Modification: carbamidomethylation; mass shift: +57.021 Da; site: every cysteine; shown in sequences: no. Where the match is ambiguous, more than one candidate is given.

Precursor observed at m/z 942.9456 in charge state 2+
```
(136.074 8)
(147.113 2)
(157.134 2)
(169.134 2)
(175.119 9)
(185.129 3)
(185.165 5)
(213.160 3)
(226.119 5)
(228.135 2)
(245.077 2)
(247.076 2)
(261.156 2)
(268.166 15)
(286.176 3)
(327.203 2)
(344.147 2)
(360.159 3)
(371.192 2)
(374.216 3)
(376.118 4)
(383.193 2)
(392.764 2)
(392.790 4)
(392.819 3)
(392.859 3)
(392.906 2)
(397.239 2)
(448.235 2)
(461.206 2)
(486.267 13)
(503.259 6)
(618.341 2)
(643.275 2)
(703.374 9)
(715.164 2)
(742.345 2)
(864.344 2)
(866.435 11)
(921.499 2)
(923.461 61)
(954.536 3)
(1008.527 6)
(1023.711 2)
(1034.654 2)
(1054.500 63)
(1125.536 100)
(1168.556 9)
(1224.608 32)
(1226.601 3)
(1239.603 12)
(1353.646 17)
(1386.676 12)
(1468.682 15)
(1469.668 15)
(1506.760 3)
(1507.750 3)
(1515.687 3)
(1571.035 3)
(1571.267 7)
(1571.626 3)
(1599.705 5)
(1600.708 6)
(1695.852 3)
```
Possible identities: {"RLM[Oxidation]DEVATGYTEEQAR": "99%"}
Modified residues: oxidation on M3 | Calculated monoisotopic mass: 1883.8683 Da | Cleavages seen: 8 of 15 | Protein: Glutamate synthase (NADPH), homotetrameric (HMPREF9195_00911, A0AA87TGR8) | Observed mass: 1883.877 Da | Cleavage: one end was not made by the enzyme
Annotation:
- y10, 1125.536
- y9, 1054.500
- y11, 1224.608
- y12, 1353.646
- y13, 1468.682
- y1, 175.119
- imm. Y, 136.074
- y4, 503.259
- y3, 374.216

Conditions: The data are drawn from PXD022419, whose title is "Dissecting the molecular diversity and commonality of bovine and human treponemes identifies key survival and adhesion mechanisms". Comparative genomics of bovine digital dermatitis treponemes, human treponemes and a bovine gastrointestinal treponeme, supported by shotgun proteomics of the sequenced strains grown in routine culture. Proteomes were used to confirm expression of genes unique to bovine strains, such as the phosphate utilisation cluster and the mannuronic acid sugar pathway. Sample details: organism: Treponema phagedenis; material: cell pellet. Digestion enzyme: trypsin. Instrument = Q Exactive.